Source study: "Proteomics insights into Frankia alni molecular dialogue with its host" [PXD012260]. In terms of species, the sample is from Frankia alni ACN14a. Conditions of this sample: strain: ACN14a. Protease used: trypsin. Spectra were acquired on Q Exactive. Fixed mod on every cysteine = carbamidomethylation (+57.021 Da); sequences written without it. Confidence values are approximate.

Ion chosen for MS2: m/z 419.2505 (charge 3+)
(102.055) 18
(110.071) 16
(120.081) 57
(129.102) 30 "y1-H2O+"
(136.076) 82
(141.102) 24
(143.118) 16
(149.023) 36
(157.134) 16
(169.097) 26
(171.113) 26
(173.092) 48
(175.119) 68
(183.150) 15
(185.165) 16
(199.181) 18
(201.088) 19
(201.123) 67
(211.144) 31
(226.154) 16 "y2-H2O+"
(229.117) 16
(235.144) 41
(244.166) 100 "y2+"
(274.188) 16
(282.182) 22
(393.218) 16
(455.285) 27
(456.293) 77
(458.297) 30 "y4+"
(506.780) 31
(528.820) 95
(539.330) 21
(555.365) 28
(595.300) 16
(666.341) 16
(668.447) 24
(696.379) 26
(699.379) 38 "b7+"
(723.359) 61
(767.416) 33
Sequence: LRLDGSGVTLPK (90%)
Modifications: none
Elemental formula: C55H98N16O17
Calculated monoisotopic mass: 1254.7296 Da
Backbone bonds with an ion: 3 of 11
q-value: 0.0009
From protein: Transcriptional regulatory protein (FRAAL1287, Q0RR74)
Location: 149-160
Observed mass: 1254.730 Da
Order not shown by the fragments: L1-G7, T9-L10, P11-K12